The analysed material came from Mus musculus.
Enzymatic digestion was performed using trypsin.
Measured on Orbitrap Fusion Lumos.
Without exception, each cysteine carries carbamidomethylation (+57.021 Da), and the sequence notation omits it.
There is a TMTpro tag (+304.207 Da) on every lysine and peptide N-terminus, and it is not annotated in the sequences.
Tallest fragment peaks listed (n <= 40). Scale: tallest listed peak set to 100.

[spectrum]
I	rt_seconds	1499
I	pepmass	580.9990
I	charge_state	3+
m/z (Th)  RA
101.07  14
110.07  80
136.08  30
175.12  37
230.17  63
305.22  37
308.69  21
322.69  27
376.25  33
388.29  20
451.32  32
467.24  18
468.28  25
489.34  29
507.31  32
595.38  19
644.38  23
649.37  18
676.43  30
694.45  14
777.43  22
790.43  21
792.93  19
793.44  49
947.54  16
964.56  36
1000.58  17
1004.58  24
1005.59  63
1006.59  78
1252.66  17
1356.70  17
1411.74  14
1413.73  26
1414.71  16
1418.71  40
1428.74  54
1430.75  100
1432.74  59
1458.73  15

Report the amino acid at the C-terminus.
Arginine, i.e. R.

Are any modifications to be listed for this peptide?
No, nothing to report.

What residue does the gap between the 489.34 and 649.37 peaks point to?
A residue mass of 160.03, that of cysteine (C) with carbamidomethylation, matches the observed gap of 160.03.

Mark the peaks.
175.12 is y1, 964.56 is y5, 1252.66 is y7, 376.25 is b1, 489.34 is b2, 649.37 is b3, 777.43 is b4, 947.54 is y5-NH3, 101.07 is imm. Q, 305.22 is cleaved tag

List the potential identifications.
ALCQPMKER
Est. probability: 99%

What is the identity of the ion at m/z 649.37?
What appears at m/z 649.37 is b3, namely the first 3 residues (ALC), charge 1+.